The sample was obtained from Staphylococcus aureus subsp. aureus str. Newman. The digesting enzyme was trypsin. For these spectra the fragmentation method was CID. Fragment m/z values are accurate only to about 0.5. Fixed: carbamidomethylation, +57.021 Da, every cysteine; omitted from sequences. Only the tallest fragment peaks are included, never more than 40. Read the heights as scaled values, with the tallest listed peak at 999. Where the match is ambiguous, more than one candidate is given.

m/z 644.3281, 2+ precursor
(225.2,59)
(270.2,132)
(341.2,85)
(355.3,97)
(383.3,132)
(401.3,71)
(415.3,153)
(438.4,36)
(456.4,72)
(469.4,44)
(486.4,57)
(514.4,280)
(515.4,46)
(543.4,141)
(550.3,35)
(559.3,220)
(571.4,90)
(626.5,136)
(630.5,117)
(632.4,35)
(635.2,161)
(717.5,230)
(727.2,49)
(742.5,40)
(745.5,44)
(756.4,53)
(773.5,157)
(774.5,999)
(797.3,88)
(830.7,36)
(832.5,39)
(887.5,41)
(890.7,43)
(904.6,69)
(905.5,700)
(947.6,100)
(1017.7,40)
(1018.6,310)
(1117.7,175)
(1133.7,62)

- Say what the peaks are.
  y2 +WK(+8.01) (341.2) | y3 +D (456.4) | y4 +S (543.4) | y5 +S (630.5) | y6 +S (717.5) | y7 +G (774.5) | y8 +M (905.5) | y9 +I (1018.6) | y10 +V (1117.7) | y10^2+ (559.3) | b3 +VAV (270.2) | b4 +I (383.3) | b5 +M (514.4) | b6 +G (571.4) | b8 +SS (745.5) | b9 +S (832.5) | b10 +D (947.6) | b11 +W (1133.7) | y3-H2O (438.4) | y7-H2O (756.4) | y8-H2O (887.5) | a4 (355.3) | a5 (486.4) | prec-H2O^2+ (635.2) | b5 isotope (515.4)

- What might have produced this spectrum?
  VAVIMGSSSDWK(+8.01), high, 99%

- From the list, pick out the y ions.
  y2, y3, y4, y5, y6, y7, y8, y9 and y10.

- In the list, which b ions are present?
  b3, b4, b5, b6, b8, b9, b10 and b11.

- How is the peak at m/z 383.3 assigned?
  Identity of m/z 383.3: b4 - the first 4 residues (VAVI), charge 1+.

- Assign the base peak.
  The peak at m/z 774.5 belongs to y7, i.e. the last 7 residues (GSSSDWK), charge 1+.